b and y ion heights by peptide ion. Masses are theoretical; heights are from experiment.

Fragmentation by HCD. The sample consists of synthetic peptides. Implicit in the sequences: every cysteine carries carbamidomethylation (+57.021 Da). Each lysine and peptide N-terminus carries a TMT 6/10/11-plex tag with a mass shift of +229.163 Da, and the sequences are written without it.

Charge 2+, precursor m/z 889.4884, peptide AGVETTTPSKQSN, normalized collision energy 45
[301.207,5698] b1
[358.229,9999] b2
[457.297,5600] b3
[586.340,5898] b4
[687.387,3200] b5
[705.409,1100] y4
[715.916,300] b10^2
[788.435,2300] b6
[792.441,700] y5
[889.483,4199] b7
[990.542,500] y7
[1073.568,300] b9
[1091.589,300] y8

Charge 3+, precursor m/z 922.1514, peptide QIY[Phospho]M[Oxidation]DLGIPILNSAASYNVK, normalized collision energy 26
[376.276,2900] y1
[475.344,900] y2
[589.387,1800] y3
[752.450,2199] y4
[753.430,7001] y12^2
[839.482,3300] y5
[910.520,3401] y6
[976.405,1000] b5
[981.557,900] y7
[1068.589,1100] y8
[1089.489,700] b6
[1146.510,2199] b7
[1182.632,1600] y9
[1259.594,9999] b8
[1295.716,500] y10
[1469.731,600] b10
[1505.853,1300] y12

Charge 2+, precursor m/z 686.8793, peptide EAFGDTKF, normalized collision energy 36
[359.213,5600] b1
[430.250,4299] b2
[523.344,1700] y2
[577.318,2800] b3
[604.340,1700] b7^2
[624.392,8500] y3
[634.340,1300] b4
[739.419,800] y4
[749.367,9999] b5
[796.440,3601] y5
[850.414,1300] b6
[943.509,3401] y6
[1014.546,4299] y7

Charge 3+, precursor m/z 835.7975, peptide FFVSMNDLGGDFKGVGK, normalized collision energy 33
[376.276,1200] y1
[377.239,3300] b1
[433.297,1899] y2
[473.826,700] y5^2
[524.307,2199] b2
[532.366,400] y3
[547.360,9999] y6^2
[589.387,2199] y4
[604.874,500] y7^2
[623.375,2800] b3
[633.385,700] y8^2
[661.895,1600] y9^2
[710.407,1000] b4
[718.437,7900] y10^2
[775.951,400] y11^2
[832.972,1500] y12^2
[841.448,600] b5
[898.492,700] y13^2
[942.008,2500] y14^2
[946.645,400] y5
[955.491,400] b6
[959.003,1400] b13^2
[987.513,600] b14^2
[991.543,1400] y15^2
[1037.048,600] b15^2
[1065.077,1500] y16^2
[1065.558,1899] b16^2
[1070.518,2700] b7
[1093.713,300] y6
[1183.602,400] b8
[1240.623,400] b9
[1322.783,400] y9
[1412.672,1100] b11

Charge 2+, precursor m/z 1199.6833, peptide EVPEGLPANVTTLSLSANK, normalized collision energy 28
[359.213,2400] b1
[376.276,1100] y1
[458.281,9999] b2
[490.319,1200] y2
[555.334,200] b3
[561.356,1000] y3
[648.388,1999] y4
[684.377,1999] b4
[741.398,1300] b5
[761.472,700] y5
[772.946,500] y13^2
[848.504,2300] y6
[854.482,7797] b6
[951.535,200] b7
[961.588,800] y7
[971.046,3899] y17^2
[1020.581,900] y18^2
[1022.572,500] b8
[1062.636,800] y8
[1136.615,700] b9
[1163.683,1800] y9
[1235.683,1200] b10
[1262.752,500] y10
[1336.731,300] b11
[1376.795,600] y11
[1447.832,200] y12
[1544.885,4499] y13
[1550.863,500] b13
[1637.895,200] b14
[1657.969,200] y14
[1714.990,500] y15
[1941.085,1100] y17

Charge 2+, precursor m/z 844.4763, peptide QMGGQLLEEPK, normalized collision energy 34
[358.229,3701] b1
[376.276,1000] y1
[473.328,9999] y2
[489.269,1700] b2
[546.291,700] b3
[602.371,1700] y3
[603.312,600] b4
[731.371,3000] b5
[957.539,1800] b7
[1085.640,200] y7
[1086.582,1800] b8
[1142.662,200] y8
[1199.683,500] y9
[1215.624,1500] b9
[1330.724,400] y10

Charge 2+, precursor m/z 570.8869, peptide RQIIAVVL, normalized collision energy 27
[231.170,1538] y2
[406.271,769] b5^2
[455.805,5385] b6^2
[505.340,9999] b7^2
[910.604,769] b6

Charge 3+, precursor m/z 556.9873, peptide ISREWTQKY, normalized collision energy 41
[182.081,1587] y1
[293.697,3332] b3^2
[343.254,4602] b1
[358.219,1428] b4^2
[430.286,2697] b2
[451.258,476] b5^2
[501.782,635] b6^2
[539.339,9999] y2
[565.811,1745] b7^2
[586.387,952] b3
[620.338,793] y7^2
[663.854,2380] y8^2
[667.398,8886] y3
[715.430,1587] b4
[768.445,8412] y4
[954.525,2856] y5
[1002.557,1111] b6
[1083.567,1587] y6
[1130.616,2221] b7

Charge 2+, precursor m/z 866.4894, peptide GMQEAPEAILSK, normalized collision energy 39
[287.192,4299] b1
[376.276,5297] y1
[418.232,4499] b2
[463.308,7201] y2
[546.291,4699] b3
[576.392,5200] y3
[675.333,9999] b4
[689.476,1700] y4
[746.370,7299] b5
[760.513,1800] y5
[843.423,300] b6
[889.556,300] y6
[972.466,1800] b7
[986.608,4399] y7
[1043.503,2700] b8
[1057.646,1300] y8
[1156.587,1500] b9
[1186.688,400] y9
[1269.671,500] b10
[1314.747,200] y10
[1356.703,200] b11